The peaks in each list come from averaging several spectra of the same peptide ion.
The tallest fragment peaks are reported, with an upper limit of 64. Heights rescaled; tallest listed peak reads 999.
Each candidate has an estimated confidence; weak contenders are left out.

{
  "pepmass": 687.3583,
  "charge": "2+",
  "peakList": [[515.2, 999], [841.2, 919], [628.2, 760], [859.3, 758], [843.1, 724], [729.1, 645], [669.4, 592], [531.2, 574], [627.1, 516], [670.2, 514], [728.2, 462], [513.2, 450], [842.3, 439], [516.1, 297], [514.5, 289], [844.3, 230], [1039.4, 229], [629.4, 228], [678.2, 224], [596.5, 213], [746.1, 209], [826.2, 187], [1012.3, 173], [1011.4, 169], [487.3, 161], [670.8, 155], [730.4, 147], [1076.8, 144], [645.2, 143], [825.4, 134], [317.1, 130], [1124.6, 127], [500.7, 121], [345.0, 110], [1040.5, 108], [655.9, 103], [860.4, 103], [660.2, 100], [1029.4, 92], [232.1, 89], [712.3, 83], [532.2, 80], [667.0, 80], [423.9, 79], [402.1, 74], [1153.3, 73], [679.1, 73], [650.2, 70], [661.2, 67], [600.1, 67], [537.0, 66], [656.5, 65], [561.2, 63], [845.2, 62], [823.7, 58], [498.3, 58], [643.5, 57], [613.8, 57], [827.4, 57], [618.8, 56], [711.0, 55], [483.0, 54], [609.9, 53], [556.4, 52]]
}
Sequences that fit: {"AC(cam)IGIITNPVNTT": 0.99}
Elemental formula: C58H100N16O20S; Theoretical neutral mass: 1372.7021 Da; Matched intensity: 49%; Bond coverage: 9 of 12; Protein match: Malate dehydrogenase (mdh, P61889); Residues: 112-124; Residues whose order the peaks leave open: A1-C2, P9-V10
Annotated peaks: y5 = 531.2, y6 = 645.2, y7 = 746.1, y8 = 859.3, y10 = 1029.4, b2 = 232.1, b3 = 345.0, b4 = 402.1, b5 = 515.2, b6 = 628.2, b7 = 729.1, b8 = 843.1, b10 = 1039.4, b11 = 1153.3, y10-NH3 = 1012.3, b8-H2O = 825.4, b8-NH3 = 826.2, a3 or y3-H2O = 317.1, y10-H2O or a10 = 1011.4, p-H2O²⁺ = 678.2, b5 iso1 = 516.1, y5 iso1 = 532.2, y8 iso1 = 860.4, b10 iso1 = 1040.5

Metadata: Organism of origin: Escherichia coli. Fragmentation: CID. Fragments were measured at unit resolution, so match them within 0.5 m/z.